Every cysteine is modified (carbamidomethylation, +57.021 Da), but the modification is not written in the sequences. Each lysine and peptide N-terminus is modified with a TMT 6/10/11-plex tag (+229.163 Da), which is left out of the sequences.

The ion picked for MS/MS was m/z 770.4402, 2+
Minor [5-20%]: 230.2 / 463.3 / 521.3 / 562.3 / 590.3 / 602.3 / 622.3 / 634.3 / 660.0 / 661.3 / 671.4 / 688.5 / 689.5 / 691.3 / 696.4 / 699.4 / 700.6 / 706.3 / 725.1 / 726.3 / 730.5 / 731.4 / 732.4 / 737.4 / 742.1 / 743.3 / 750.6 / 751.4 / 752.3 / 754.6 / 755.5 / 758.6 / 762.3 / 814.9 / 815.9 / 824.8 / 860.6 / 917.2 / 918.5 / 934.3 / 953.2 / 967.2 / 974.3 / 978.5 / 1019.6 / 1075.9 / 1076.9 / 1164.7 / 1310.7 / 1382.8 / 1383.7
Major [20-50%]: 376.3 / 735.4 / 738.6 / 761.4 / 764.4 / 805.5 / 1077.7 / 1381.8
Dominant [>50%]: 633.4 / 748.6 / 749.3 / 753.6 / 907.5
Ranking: {"GSFTIGDAVSK": "99%"}
Modified residues: only the fixed ones
Monoisotopic mass: 1538.8710 Da
Precursor error: -3.3 ppm
Explained intensity: 44%
Bonds covered: 8 of 10
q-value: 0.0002
Residues the ladder does not order: G1-F3
Annotated peaks: 376.3 (y1), 463.3 (y2), 521.3 (b3), 562.3 (y3), 622.3 (b4), 633.4 (y4), 634.3 (y4+i), 730.5 (y5-H2O), 731.4 (y5-NH3), 735.4 (b5), 748.6 (y5), 761.4 (precursor-H2O²⁺), 805.5 (y6), 907.5 (b7), 918.5 (y7), 978.5 (b8), 1019.6 (y8), 1077.7 (b9), 1164.7 (b10)

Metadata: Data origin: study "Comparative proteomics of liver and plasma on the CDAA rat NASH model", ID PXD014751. Derived from Rattus norvegicus. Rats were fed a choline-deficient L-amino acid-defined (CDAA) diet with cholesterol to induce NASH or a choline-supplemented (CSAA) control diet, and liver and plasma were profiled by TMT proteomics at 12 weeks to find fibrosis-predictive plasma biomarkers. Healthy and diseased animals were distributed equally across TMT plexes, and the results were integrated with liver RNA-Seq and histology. Liver homogenised, or plasma depleted of six abundant proteins; SDS denaturation, TCEP/iodoacetamide, acetone precipitation, trypsin/LysC digest, TMT labelling, high-pH reversed-phase fractionation into 8 fractions; nanoLC C18 75 cm, Orbitrap Fusion Lumos SPS-MS3. Recorded for this sample: strain: Han Wistar (RjHan:WI); time: 12 weeks on diet; diet: CDAA and CSAA animals mixed in one TMT plex. Proteins were cut into peptides with trypsin. Measured on Orbitrap Fusion Lumos (CID). Fragment tolerance: 0.5 m/z.